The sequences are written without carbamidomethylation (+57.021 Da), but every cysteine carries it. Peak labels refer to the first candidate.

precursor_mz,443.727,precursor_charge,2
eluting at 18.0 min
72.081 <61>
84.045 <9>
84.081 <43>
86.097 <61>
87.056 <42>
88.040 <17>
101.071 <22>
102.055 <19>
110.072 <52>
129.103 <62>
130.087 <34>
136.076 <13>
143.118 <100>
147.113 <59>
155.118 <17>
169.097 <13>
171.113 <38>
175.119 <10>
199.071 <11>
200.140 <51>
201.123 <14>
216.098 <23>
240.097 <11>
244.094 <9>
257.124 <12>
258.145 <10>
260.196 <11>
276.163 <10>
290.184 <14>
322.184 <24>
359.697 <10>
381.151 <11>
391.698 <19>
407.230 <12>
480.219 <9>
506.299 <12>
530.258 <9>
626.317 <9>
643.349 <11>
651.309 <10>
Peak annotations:
mz,ion
147.113,y1 +K
260.196,y2 +I
407.230,y3 +M[Oxidation]
506.299,y4 +V
643.349,y5 +H
322.184,y5^2
244.094,b2 +NE
381.151,b3 +H
480.219,b4 +V
129.103,y1-H2O
130.087,y1-NH3
290.184,y5-CH4SO^2
87.056,a1
216.098,a2
72.081,imm(V)
84.045,imm(E-H2O)
84.081,imm(K-NH3)
86.097,imm(L/I)
102.055,imm(E)
110.072,imm(H)
Possible identities: {"NEHVM[Oxidation]IK": "99%"}
Modifications: oxidation on M5
Theoretical neutral mass: 885.4378 Da
Cleavages seen: 5 of 6
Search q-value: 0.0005
Protein match: Eukaryotic translation initiation factor 5A-2 (iff-2, Q20751)
Observed mass: 885.439 Da
Stretches of unproven order: N1-E2

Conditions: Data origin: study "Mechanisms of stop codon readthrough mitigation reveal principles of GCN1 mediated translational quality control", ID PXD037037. The study's record names Caenorhabditis elegans and Homo sapiens. Digest: trypsin. MS/MS on Q Exactive HF, fragmentation by HCD.